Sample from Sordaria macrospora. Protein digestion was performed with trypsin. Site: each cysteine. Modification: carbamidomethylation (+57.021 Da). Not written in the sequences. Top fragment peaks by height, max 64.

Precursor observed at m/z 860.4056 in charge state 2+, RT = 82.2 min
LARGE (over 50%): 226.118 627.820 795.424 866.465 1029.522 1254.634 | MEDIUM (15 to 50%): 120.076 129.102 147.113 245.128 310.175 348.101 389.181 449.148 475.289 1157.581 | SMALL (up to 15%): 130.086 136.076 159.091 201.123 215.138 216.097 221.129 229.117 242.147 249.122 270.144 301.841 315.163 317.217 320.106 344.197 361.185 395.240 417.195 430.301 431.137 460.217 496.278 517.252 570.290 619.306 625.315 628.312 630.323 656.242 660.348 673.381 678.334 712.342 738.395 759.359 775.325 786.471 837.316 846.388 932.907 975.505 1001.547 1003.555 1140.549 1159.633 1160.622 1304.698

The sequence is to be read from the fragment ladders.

Precursor (2+) at m/z 860.4056: neutral mass 1718.797 Da.

y-ion series, C-terminus onward, starting at 19.018 (water plus a proton):
y1 147.113: +128.095 = K
y2 310.175: +163.062 = Y
y4 496.278: +186.103 = a gap consistent with S + V
y5 625.315: +129.037 = E
y6 738.395: +113.080 = L/I
y7 795.424: +57.029 = G
y8 866.465: +71.041 = A
y9 1029.522: +163.057 = Y
y10 1157.581: +128.059 = Q
y11 1254.634: +97.053 = P
Taking the last y ion from MH+ leaves 465.17 = unidentified residues

Sequence with mass gaps: (465.17 Da)PQYAGLE(186.103 Da)YK. Mass does not tell L from I, so L stands for either.

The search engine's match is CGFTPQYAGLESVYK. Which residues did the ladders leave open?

The gap of 465.17 is C(cam)GFT, calculated 465.168.
The gap of 186.103 is SV, calculated 186.100.
Its calculated mass is 1718.797 Da, and the precursor gives 1718.797.

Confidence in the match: 99%
Identified fragments: 129.10: y1-H2O | 130.09: y1-NH3 | 136.08: imm. Y | 147.11: y1 | 221.13: int(FT-CO) | 226.12: int(PQ) | 242.15: int(AGL) | 249.12: int(FT) | 310.18: y2 | 389.18: int(PQY) | 460.22: int(PQYA) | 496.28: y4 | 570.29: y10-H2O^2 | 619.31: y11-NH3^2 | 625.32: y5 | 627.82: y11^2 | 630.32: int(PQYAGL) | 678.33: y12^2 | 738.40: y6 | 795.42: y7 | 837.32: b7-NH3 | 866.47: y8 | 1029.52: y9 | 1140.55: y10-NH3 | 1157.58: y10 | 1254.63: y11